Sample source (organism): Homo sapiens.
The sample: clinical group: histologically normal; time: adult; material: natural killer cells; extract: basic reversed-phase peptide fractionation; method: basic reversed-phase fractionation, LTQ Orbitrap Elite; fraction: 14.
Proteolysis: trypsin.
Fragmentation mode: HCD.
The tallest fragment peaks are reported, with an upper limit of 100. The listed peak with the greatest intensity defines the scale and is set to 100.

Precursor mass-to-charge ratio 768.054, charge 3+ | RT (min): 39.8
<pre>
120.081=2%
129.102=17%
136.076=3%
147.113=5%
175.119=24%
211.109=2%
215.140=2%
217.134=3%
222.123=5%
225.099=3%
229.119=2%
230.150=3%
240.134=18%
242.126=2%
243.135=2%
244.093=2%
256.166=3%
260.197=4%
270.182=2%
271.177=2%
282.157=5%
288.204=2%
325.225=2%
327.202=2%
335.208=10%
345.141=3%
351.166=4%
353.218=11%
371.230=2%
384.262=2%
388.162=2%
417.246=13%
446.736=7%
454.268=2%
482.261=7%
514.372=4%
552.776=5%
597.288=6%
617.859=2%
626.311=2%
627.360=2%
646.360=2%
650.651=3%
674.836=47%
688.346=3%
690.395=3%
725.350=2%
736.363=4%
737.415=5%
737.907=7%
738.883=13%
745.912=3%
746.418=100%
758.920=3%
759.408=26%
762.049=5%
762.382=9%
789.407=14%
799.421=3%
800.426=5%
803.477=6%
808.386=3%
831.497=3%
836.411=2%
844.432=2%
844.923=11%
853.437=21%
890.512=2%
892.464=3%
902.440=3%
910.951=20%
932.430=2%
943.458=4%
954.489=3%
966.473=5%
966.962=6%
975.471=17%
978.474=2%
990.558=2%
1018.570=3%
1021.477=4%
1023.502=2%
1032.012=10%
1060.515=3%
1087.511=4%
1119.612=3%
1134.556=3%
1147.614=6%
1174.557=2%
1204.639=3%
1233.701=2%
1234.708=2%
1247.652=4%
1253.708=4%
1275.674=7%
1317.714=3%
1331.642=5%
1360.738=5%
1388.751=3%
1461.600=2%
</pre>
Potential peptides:
- (-17.03)-QKLEDQTKPFPDRFGDLER (prob. 0.99)
PTMs: cyclisation to pyroglutamate on the N-terminus | Formula: C102H156N28O33 | Calculated mass: 2301.1390 Da | Cleavages seen: 13 of 18 | Organism: Homo sapiens | Neutral mass: 2301.140 Da | Order taken from the database: Q1-K2, P11-D12, F14-D16, L17-E18
Explained peaks:
y11^2	674.836
y1	175.119
y14^2	853.437
y15^2	910.951
b2	240.134
y16^2	975.471
y13^2	789.407
y12^2	738.883
y3	417.246
y14-NH3^2	844.923
b3	353.218
b3-H2O	335.208
y17^2	1032.012
precursor-NH3^3	762.382
y7^2	446.736
b4	482.261
b5	597.288
y16-NH3^2	966.962
y9^2	552.776
b2-H2O	222.123
y16-H2O^2	966.473
y11-NH3	1331.642
precursor-H2O^3	762.049
y9-NH3	1087.511
y6	736.363
b16^2	943.458
y16^3	650.651
y17^3	688.346
y15-NH3^2	902.440
int. TK	230.150
y7	892.464
b8	954.489
int. DQT	345.141
b7-H2O	808.386
int. LE-CO	215.140
y14-H2O^2	844.432
b6	725.350
y10^2	626.311
a3	325.225
int. DL	229.119
int. KLE	371.230
y17-NH3^2	1023.502
imm. F	120.081
int. LE	243.135
a4	454.268
int. DQ	244.093
int. TKP	327.202